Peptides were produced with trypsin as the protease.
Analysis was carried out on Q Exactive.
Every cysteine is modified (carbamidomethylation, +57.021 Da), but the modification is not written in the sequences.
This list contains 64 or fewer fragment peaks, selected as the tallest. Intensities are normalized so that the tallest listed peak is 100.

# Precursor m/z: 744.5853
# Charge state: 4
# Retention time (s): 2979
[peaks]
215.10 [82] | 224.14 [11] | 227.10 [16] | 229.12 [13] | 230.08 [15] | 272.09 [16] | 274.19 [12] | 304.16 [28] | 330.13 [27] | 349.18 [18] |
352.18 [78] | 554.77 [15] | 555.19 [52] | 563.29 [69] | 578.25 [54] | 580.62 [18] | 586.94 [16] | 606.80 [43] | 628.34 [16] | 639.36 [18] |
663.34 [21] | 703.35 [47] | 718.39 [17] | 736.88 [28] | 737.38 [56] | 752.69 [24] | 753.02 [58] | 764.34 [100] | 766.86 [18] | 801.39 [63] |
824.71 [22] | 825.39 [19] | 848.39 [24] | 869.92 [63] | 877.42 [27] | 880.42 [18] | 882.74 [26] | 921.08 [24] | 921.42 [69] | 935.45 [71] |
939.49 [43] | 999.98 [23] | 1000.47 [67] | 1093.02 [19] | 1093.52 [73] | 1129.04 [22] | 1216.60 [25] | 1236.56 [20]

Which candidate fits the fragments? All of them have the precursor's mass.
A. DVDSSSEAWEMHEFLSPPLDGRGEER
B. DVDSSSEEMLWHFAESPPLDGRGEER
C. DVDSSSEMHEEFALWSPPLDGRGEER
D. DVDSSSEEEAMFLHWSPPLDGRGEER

DVDSSSEAWEMHEFLSPPLDGRGEER, option A. Matched b and y ions: 20 for A, 13 for B, 13 for C and 13 for D.

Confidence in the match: secure, 99%
Fragment matches:
- b2, 215.10
- y6++, 352.18
- y16++, 935.45
- y24+++ 13C, 921.42
- y10++, 563.29
- y15++, 869.92
- y14++, 801.39
- y6, 703.35
- y11++, 606.80
- y13++, 736.88
- y2, 304.16
- b3, 330.13
- y23+++, 882.74
- y24+++, 921.08
- b23+++, 848.39
- y19+++, 752.69
- y17++, 999.98
- y21+++, 824.71
- y12++, 663.34
- y21++, 1236.56
- y18++, 1093.02
- y10-NH3++, 554.77
- int. LD, 229.12